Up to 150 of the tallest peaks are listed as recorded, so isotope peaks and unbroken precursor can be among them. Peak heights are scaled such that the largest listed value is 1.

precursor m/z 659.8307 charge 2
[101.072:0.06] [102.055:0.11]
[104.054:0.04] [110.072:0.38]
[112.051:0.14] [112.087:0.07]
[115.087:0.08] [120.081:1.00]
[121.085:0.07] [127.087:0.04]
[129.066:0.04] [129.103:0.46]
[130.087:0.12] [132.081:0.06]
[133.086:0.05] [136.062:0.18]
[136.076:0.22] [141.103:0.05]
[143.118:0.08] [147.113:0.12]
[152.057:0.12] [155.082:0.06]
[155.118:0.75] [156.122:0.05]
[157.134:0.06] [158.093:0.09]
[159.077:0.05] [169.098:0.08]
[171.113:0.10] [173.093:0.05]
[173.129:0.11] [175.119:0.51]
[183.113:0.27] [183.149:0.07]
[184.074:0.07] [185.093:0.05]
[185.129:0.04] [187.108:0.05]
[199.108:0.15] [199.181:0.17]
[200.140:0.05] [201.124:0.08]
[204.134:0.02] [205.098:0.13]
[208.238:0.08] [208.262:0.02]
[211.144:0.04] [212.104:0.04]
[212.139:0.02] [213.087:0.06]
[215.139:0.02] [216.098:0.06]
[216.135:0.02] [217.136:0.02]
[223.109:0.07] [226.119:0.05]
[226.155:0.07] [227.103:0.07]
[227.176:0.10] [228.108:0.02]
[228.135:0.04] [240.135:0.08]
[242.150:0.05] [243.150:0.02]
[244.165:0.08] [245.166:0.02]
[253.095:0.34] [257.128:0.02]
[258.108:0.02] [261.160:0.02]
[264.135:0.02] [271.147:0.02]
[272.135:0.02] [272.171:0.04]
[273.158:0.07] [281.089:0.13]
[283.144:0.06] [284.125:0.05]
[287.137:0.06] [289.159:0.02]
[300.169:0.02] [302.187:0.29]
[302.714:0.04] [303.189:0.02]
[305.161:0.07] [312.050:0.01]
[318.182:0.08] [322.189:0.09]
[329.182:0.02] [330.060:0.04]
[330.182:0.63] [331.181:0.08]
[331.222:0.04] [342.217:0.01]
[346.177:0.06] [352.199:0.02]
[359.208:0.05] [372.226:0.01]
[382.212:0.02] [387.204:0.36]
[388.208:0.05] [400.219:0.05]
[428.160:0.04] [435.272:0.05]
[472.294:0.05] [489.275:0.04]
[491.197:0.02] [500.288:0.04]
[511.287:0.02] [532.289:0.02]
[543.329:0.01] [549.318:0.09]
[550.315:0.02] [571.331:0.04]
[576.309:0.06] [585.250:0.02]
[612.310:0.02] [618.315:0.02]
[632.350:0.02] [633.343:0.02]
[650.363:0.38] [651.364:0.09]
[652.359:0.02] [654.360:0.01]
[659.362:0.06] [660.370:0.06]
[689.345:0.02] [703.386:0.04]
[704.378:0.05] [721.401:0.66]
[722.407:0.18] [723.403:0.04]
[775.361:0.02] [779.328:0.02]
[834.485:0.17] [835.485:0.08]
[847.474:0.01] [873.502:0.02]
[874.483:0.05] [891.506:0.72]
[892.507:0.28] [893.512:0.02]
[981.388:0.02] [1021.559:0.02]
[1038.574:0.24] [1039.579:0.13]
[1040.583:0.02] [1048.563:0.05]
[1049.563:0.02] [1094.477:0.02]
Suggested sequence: S[Phospho]IFGLATNLFR (99%)
PTMs: phosphorylation on S1 | Mass error: -1.1 ppm | Bond coverage: 9 of 10 | Protein match: RanBD1 domain-containing protein (NCU06644, Q1K6W4) | Location: 10-20 | Species: Neurospora crassa | Observed mass: 1317.647 Da | Stretches of unproven order: S1-I2
Peak labels:
y1 175.119
y2 322.189
y3 435.272
y4 549.318
y5 650.363
y6 721.401
y7 834.485
y8 891.506
y9 1038.574
b2 281.089
b3 428.160
y1-NH3 158.093
y2-NH3 305.161
y4-NH3 532.289
y5-H2O 632.350
y6-H2O 703.386
y6-NH3 704.378
y6-H2O++ 352.199
y8-H2O 873.502
y8-NH3 874.483
b2-H3PO4 183.113
b3-H3PO4 330.182
b4-H3PO4 387.204
b5-H3PO4 500.288
a2 253.095
int GL-CO 143.118
int AT-H2O 155.082
int LA-CO 157.134
int GL 171.113
int AT 173.093
int LA 185.129
int NL-CO 200.140
int FG 205.098
int TN 216.098
int NL 228.135
int GLA 242.150
int IF 261.160
int ATN 287.137
int IFG 318.182
int TNL 329.182
int LATN 400.219
imm. R-NH3 112.087
imm. F 120.081
imm. F isotope 121.085
b4-H3PO4 isotope 388.208
y5 isotope 651.364
y6 isotope 722.407
y7 isotope 835.485
y8 isotope 892.507
y8 2nd isotope 893.512
y9 isotope 1039.579
y9 2nd isotope 1040.583

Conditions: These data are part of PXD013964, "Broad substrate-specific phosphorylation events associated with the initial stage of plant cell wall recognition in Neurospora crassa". The origin of the sample is Neurospora crassa. Digest: trypsin. Tandem mass spectra were obtained on Q Exactive.